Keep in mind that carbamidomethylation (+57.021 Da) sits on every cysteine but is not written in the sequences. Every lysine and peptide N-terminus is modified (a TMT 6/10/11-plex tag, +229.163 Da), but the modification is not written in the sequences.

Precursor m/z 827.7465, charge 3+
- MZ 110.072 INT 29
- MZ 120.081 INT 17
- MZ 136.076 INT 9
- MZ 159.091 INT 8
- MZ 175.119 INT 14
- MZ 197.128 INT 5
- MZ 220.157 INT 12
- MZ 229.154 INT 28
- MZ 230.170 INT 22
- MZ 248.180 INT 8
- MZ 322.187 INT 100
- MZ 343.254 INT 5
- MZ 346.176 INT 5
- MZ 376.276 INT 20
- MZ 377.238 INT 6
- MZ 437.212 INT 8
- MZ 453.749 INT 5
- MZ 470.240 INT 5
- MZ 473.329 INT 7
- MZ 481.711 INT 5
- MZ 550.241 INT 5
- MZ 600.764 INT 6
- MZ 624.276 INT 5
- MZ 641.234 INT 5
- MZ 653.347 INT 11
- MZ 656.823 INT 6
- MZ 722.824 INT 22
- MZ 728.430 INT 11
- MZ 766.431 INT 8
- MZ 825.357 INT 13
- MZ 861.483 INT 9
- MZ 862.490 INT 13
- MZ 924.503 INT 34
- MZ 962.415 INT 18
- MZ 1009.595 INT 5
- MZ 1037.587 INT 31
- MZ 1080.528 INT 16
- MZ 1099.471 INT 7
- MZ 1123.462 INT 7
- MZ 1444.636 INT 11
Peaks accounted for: y1 = 175.119 | y2 = 322.187 | y3 = 437.212 | y6 = 825.357 | y7 = 962.415 | y7(2+) = 481.711 | y8 = 1099.471 | y8(2+) = 550.241 | y9(2+) = 600.764 | y11 = 1444.636 | y11(2+) = 722.824 | b1 = 377.238 | b3 = 653.347 | b4 = 766.431 | b6 = 924.503 | b7 = 1037.587 | b16(2+) = 1080.528 | a7 = 1009.595 | internal-PFT = 346.176 | H immonium = 110.072 | F immonium = 120.081 | tag ion = 230.170
Shortlist:
1) FFELTGIPFTHHCIDDFR | 99%
Modified residues: only the fixed ones; Chemical formula: C113[13C]4H166N27[15N]O30S; Precursor error: +1.1 ppm; Explained intensity: 70%; Backbone bonds with an ion: 12 of 17; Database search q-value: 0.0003; Protein match: Dissimilatory-type sulfite reductase subunit beta (dsrB, A0A6P1ZKV4); Taxon: Oceanidesulfovibrio marinus; Order not fixed by the main ion series: F2-E3, T5-G6, P8-F9, C13-D15

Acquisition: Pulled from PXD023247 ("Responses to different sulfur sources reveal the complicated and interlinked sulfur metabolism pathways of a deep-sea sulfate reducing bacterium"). The specimen is from Oceanidesulfovibrio marinus. The sample: run type: fraction series; strain: CS1; material: cells. For digestion, trypsin was used. Mass spectrometer: Q Exactive Plus. Fragmentation method: HCD.